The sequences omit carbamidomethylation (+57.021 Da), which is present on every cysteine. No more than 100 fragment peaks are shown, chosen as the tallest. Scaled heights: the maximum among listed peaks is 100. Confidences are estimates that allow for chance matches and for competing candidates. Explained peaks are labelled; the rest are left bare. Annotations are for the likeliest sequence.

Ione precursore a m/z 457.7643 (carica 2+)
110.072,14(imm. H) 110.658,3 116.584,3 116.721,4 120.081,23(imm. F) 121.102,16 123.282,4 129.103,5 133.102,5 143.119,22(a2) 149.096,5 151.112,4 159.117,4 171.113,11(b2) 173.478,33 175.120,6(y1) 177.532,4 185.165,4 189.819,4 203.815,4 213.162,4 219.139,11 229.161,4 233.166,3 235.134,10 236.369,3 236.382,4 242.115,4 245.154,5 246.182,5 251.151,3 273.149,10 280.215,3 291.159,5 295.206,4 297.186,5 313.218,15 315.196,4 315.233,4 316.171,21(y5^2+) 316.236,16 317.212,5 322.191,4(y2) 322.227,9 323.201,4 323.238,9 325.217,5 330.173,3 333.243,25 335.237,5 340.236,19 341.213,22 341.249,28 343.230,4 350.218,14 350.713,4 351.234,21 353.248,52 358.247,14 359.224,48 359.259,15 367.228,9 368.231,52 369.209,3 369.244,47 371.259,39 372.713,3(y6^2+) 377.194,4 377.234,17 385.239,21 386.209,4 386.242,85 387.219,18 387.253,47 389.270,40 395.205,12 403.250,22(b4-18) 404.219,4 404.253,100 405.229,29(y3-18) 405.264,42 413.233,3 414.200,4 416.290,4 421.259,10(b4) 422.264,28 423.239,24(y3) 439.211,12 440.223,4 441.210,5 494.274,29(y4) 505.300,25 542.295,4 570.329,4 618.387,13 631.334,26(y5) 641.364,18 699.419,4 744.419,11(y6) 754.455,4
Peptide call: GLLHATFR
Probability: 0.99
Not ruled out: nothing close
PTMs: none | Chemical formula: C42H67N13O10 | Monoisotopic mass: 913.5134 Da | Mass error: +0.7 ppm | Bond coverage: 6 of 7 | Protein match: sulfate adenylyltransferase (sat, Q72CI8) | Position in protein: 286-293 | Observed mass: 913.514 Da | Peptide ends: one end was not made by the enzyme

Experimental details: Sample from Nitratidesulfovibrio vulgaris str. Hildenborough. The sample: strain: Hildenborough DSM 644; material: whole cell pellet; treatment: no sulfamethoxazole; dose: 0 µM; medium: hydrogen, acetate, sulfate; time: day 31, late stationary phase; extract: tryptic digest of crude extract. Digest: trypsin. Instrument = Orbitrap Fusion; fragmentation = HCD.